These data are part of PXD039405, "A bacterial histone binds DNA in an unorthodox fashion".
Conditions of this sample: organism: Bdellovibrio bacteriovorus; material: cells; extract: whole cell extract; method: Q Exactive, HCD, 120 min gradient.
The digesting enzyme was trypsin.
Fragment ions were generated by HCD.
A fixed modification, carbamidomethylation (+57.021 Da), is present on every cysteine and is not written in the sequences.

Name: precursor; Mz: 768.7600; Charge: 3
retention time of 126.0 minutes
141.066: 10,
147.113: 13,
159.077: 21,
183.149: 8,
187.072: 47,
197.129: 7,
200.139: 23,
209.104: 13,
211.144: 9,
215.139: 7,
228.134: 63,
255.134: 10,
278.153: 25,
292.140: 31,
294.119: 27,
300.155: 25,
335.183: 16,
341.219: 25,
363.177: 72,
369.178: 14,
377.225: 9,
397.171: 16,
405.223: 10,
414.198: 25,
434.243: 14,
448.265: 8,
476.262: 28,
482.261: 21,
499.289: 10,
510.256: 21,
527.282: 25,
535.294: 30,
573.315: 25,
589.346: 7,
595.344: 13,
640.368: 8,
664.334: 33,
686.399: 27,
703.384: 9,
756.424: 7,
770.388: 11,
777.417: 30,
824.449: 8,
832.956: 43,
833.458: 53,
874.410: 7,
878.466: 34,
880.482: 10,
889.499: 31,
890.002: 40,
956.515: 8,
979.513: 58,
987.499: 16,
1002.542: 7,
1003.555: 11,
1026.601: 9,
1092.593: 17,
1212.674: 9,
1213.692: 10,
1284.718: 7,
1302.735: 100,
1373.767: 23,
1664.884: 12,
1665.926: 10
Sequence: GELNILPGHAPLITTLETGVMK [99%]
Mods: none; Monoisotopic mass: 2303.2559 Da; Error: +1.0 ppm; Intensity explained: 78%; Cleavages seen: 17 of 21; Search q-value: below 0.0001; Protein match: ATP synthase epsilon chain (atpC, Q6MGM8); Residues: 30-51; Species: Bdellovibrio bacteriovorus; Observed mass: 2303.258 Da; Order taken from the database: G1-E2, P7-H9, P11-L12
Ion assignments: 147.113 (y1+ +K) | 278.153 (y2+ +M) | 377.225 (y3+ +V) | 434.243 (y4+ +G) | 535.294 (y5+ +T) | 664.334 (y6+ +E) | 777.417 (y7+ +L) | 878.466 (y8+ +T) | 979.513 (y9+ +T) | 1092.593 (y10+ +I) | 1302.735 (y12+ +PL) | 1373.767 (y13+ +A) | 832.956 (y16++ +PGH) | 889.499 (y17++ +L) | 187.072 (b2+ +GE) | 300.155 (b3+ +L) | 414.198 (b4+ +N) | 527.282 (b5+ +I) | 640.368 (b6+ +L) | 1002.542 (b10+) | 1212.674 (b12+ +PL) | 1284.718 (y12-H2O+) | 824.449 (y16-NH3++) | 397.171 (b4-NH3+) | 510.256 (b5-NH3+) | 159.077 (a2+) | 499.289 (a5+) | 183.149 (int. LP-CO) | 197.129 (int. IT-H2O) | 200.139 (int. LN-CO) | 209.104 (int. HA) | 211.144 (int. LP) | 215.139 (int. IT) | 228.134 (int. LN) | 292.140 (int. PGH) | 341.219 (int. LNI) | 363.177 (int. PGHA) | 405.223 (int. LPGH) | 573.315 (int. PGHAPL) | 833.458 (y16++ isotope) | 890.002 (y17++ isotope)